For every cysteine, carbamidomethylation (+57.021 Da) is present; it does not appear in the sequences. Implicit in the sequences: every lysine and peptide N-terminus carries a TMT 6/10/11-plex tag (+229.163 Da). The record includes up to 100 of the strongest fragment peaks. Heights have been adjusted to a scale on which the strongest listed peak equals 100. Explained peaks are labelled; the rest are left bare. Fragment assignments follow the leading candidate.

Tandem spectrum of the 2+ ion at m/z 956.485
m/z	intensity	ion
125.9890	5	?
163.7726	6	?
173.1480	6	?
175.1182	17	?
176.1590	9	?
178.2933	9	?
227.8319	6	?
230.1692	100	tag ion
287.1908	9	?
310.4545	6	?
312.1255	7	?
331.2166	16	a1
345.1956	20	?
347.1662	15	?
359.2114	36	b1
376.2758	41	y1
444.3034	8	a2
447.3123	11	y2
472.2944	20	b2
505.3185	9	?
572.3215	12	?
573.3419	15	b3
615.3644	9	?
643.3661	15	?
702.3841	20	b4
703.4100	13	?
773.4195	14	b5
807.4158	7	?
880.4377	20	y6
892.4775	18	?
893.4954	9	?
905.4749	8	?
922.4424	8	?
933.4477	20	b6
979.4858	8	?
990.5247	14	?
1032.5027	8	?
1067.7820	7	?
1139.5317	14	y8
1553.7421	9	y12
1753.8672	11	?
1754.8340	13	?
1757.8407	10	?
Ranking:
#1 EITEACVGSCEAK, very strong
PTMs: only the fixed ones; Formula: C73[13C]8H136N18[15N]2O28S2; Monoisotopic mass: 1910.9483 Da; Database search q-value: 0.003

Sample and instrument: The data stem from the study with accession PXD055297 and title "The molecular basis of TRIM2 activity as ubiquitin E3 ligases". Species in the dataset: Homo sapiens and Mus musculus. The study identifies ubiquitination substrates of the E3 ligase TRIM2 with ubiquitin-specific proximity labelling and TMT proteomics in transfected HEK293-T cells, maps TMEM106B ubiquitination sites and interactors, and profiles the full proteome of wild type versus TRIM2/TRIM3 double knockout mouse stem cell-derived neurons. Sample conditions: method: TMT isobaric labelling, high pH reversed-phase fractionation, nanoLC-MS/MS DDA; fraction: fraction 7. Protease for the digest: trypsin. Fragmentation: HCD.